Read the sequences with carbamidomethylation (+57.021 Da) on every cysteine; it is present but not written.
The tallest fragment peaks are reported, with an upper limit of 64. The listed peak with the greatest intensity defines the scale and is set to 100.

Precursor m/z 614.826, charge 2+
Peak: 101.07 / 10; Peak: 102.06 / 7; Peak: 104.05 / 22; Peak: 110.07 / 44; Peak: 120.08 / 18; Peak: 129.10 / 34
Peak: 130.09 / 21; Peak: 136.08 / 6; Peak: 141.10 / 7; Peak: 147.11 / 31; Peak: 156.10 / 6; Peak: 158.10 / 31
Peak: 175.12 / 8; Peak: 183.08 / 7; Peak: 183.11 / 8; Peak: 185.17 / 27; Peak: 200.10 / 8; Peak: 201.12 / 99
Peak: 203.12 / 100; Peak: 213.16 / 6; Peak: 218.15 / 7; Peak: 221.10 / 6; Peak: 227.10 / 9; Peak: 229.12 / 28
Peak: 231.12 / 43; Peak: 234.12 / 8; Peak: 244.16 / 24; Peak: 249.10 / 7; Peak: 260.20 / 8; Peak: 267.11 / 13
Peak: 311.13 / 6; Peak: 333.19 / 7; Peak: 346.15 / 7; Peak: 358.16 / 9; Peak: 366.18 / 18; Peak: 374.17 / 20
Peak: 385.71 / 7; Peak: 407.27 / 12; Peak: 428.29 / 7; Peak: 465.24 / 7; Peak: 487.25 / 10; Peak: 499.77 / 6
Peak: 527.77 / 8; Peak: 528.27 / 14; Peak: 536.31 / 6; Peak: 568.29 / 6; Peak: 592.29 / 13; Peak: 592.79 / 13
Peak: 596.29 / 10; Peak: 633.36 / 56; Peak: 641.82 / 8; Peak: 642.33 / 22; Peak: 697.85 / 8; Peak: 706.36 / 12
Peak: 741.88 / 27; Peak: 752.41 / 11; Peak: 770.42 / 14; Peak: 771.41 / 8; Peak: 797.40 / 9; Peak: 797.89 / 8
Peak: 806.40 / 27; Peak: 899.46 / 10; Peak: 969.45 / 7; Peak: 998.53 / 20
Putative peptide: MVVEHPEFLK
Reliability: secure
PTMs: none
Molecular formula: C57H89N13O15S
Calculated monoisotopic mass: 1227.6322 Da
Ion assignments: 102.06 imm(E), 104.05 imm(M), 110.07 imm(H), 120.08 imm(F), 129.10 y1-H2O, 130.09 y1-NH3, 147.11 y1, 201.12 VE-CO internal, 203.12 a2, 227.10 PE internal, 229.12 VE internal, 231.12 b2, 249.10 EH-H2O internal, 260.20 y2, 267.11 EH internal, 366.18 VEH internal, 374.17 PEF internal, 385.71 y6++, 407.27 y3, 465.24 VVEH internal, 487.25 PEFL internal, 499.77 y8++, 536.31 y4, 568.29 a5, 596.29 b5, 633.36 y5, 752.41 y6-H2O, 770.42 y6, 899.46 y7, 969.45 b8, 998.53 y8

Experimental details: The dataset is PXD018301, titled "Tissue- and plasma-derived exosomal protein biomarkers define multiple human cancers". The study covers Homo sapiens and Mus musculus. Conditions of this sample: material: exosomes from cell culture supernatant; extract: sequential ultracentrifugation, tryptic digest. Cleavage enzyme: trypsin. Ions fragmented via HCD.